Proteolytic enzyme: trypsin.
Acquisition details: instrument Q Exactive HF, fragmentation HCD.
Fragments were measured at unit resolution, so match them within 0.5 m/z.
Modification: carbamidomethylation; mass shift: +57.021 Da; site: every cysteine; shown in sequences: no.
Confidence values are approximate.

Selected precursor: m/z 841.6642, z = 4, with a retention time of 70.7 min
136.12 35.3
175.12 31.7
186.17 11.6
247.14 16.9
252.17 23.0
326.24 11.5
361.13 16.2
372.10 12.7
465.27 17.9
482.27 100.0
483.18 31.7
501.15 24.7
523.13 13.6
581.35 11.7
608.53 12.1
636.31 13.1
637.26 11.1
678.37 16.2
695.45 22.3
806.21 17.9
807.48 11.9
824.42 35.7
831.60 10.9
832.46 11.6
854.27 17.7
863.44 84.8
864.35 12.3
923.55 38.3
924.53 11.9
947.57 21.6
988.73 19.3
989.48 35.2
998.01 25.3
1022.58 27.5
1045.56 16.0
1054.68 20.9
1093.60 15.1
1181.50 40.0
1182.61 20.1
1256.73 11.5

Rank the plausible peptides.
WEDSAHKPQSLDTDDPATLYAVVENVPPLR (confidence 99%)

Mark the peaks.
* 175.12 = y1
* 482.27 = y4
* 581.35 = y5
* 695.45 = y6
* 824.42 = y7
* 923.55 = y8
* 1022.58 = y9
* 1093.60 = y10
* 1256.73 = y11
* 854.27 = b7
* 863.44 = b15++
* 608.53 = b16+++
* 947.57 = b17++
* 998.01 = b18++
* 1054.68 = b19++
* 465.27 = y4-NH3
* 678.37 = y6-NH3
* 807.48 = y7-NH3
* 501.15 = b4-NH3
* 1045.56 = b19-H2O++
* 136.12 = immonium Y
* 483.18 = y4 M+1
* 924.53 = y8 M+1

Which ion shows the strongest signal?
The peak at m/z 482.27 is y4: the last 4 residues (PPLR), charge 1+.